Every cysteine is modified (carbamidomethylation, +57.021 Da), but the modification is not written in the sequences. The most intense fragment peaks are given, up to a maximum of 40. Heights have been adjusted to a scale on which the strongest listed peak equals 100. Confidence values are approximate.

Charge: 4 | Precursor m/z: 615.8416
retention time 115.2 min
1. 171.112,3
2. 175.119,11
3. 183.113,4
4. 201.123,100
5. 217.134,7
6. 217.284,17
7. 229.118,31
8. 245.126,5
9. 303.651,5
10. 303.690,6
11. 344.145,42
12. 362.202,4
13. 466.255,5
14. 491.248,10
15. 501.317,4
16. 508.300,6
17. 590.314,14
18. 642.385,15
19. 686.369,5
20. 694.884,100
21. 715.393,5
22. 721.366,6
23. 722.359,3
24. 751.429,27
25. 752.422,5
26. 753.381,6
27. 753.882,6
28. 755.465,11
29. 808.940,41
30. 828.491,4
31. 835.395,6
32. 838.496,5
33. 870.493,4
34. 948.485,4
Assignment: KASLLELTVAGTKEAINMVESGAK (very likely)
PTMs: none | Error: +2.7 ppm | Backbone bonds with an ion: 9 of 23 | Precursor neutral mass: 2459.337 Da
Assigned peaks:
m/z 201.123: y2-NH3+
m/z 642.385: b6+
m/z 590.314: y6+
m/z 755.465: b7+
m/z 491.248: y5+
m/z 835.395: y8+
m/z 721.366: y7+
m/z 753.882: y15++ isotope
m/z 753.381: y15++
m/z 838.496: b8-H2O+
m/z 362.202: y4+
m/z 948.485: y9+
m/z 870.493: b17++
m/z 183.113: b2-NH3+

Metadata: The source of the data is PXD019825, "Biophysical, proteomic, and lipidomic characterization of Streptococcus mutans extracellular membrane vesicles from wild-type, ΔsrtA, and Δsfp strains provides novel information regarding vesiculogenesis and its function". The biological material was derived from Streptococcus mutans serotype C. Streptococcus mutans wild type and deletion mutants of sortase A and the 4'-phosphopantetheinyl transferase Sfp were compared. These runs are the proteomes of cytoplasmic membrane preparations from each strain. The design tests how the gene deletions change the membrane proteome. The sample: material: cytoplasmic membrane; medium: Terleckyj defined medium; genotype: wild type. Protein digestion was performed with trypsin. These spectra were measured on Q Exactive HF.